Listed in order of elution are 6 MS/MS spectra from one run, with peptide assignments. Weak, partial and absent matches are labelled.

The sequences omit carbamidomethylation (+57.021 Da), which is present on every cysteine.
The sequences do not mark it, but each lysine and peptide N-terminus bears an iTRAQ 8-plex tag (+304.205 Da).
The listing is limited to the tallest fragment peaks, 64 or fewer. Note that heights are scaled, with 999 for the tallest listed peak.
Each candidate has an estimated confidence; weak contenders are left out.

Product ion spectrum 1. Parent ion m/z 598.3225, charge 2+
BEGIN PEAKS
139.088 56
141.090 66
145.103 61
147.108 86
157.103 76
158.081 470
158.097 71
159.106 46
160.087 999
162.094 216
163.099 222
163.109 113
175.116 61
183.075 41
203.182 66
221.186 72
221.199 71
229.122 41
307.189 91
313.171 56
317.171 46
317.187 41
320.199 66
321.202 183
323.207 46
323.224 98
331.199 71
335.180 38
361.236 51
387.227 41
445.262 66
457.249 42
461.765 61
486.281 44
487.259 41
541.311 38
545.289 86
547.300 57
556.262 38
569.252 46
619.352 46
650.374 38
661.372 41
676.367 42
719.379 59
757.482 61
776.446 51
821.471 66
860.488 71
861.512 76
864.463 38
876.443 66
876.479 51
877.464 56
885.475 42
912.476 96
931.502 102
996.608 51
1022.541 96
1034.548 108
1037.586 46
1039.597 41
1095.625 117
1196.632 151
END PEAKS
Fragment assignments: nothing assigned
Rank 1: not identified

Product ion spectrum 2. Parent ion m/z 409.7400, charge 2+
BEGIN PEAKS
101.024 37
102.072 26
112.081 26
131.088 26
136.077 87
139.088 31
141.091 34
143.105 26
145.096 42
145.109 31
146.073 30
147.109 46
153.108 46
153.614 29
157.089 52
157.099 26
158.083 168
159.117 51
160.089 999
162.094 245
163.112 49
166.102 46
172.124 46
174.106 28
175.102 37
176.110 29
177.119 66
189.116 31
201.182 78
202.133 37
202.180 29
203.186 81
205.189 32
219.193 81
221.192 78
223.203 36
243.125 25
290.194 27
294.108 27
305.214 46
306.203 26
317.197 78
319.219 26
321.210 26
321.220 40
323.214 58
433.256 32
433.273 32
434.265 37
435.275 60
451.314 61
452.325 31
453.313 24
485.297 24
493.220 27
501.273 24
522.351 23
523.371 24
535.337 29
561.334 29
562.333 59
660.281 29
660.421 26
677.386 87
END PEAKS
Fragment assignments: nothing assigned
Rank 1: no reliable match

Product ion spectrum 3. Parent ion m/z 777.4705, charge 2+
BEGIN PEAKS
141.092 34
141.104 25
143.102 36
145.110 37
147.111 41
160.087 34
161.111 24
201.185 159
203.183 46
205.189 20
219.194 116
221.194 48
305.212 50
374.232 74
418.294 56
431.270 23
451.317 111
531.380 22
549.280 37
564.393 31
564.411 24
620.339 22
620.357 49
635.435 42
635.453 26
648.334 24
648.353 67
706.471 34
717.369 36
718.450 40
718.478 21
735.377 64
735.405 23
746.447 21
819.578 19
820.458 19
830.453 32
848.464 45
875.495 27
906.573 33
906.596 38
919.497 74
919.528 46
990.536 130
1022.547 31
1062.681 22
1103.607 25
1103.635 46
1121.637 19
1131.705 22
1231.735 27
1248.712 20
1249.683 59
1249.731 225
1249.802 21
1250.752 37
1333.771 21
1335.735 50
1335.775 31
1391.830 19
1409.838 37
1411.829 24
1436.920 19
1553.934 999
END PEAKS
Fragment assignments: 451.32 = y1 +K, 635.44 = y3 +AL, 418.29 = b1 +L, 919.50 = b6, 990.54 = b7 +A, 1103.64 = b8 +L, 1553.93 = parent, 305.21 = cleaved tag
Rank 1: LDETGVALK - low, 40%

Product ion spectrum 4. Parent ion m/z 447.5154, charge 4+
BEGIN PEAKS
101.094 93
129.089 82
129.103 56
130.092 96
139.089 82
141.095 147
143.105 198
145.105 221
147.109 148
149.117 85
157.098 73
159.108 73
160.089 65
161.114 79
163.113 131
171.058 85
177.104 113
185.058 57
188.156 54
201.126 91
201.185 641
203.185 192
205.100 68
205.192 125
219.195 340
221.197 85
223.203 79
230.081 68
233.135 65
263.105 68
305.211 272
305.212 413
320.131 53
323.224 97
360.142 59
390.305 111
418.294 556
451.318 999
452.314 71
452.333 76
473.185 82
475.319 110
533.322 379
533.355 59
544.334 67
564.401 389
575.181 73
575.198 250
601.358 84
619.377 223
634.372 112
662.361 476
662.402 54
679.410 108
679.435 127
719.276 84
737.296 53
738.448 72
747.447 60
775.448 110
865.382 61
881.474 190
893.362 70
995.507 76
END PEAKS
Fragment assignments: nothing assigned
Rank 1: unidentified

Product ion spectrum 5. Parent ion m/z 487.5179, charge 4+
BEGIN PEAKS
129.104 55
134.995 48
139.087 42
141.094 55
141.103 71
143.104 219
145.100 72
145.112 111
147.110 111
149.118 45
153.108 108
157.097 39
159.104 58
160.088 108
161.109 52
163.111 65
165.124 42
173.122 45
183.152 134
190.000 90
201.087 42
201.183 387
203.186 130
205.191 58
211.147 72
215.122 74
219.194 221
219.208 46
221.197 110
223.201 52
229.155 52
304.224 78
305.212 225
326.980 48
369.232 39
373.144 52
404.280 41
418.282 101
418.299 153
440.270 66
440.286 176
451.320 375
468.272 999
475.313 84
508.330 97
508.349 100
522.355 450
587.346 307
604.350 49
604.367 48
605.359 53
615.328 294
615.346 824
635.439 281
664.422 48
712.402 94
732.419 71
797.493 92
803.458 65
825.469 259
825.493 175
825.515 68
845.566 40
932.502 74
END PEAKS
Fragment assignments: nothing assigned
Rank 1: unassigned

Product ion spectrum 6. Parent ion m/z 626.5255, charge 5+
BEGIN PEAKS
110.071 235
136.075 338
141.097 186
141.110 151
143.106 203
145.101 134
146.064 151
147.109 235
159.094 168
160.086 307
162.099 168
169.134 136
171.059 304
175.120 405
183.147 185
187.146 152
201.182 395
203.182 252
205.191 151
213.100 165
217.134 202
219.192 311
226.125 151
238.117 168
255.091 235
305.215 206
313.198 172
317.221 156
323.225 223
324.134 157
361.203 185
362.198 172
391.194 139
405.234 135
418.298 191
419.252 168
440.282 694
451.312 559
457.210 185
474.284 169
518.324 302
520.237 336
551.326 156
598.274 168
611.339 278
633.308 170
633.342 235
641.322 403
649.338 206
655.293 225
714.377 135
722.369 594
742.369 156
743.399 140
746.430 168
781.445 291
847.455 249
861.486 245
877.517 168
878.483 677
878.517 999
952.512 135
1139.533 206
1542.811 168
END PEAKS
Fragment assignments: nothing assigned
Rank 1: unknown

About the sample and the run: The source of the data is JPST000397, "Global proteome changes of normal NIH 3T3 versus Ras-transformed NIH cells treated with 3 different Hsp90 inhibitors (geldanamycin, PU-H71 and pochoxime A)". The sample under study is from Mus musculus. An isogenic pair of normal and Ras-transformed NIH-3T3 mouse fibroblasts was used to test how three chemically different Hsp90 inhibitors (geldanamycin, PU-H71, pochoxime A) change the proteome, and whether transformed cells are more sensitive. Cells were treated at IC25 doses or with DMSO for 24 h, and the eight conditions were multiplexed with iTRAQ 8-plex in three biological experiments, each fractionated before LC-MS/MS. Recorded for this sample: material: cultured fibroblast cells; time: 24 h treatment; medium: DMEM with 10% fetal bovine serum; mixed in run: normal NIH-3T3 and Ras-transformed NIH-3T3 cells treated with vehicle (DMSO), geldanamycin, PU-H71 or pochoxime A. Enzyme used for proteolysis: trypsin. Acquired on TripleTOF 5600.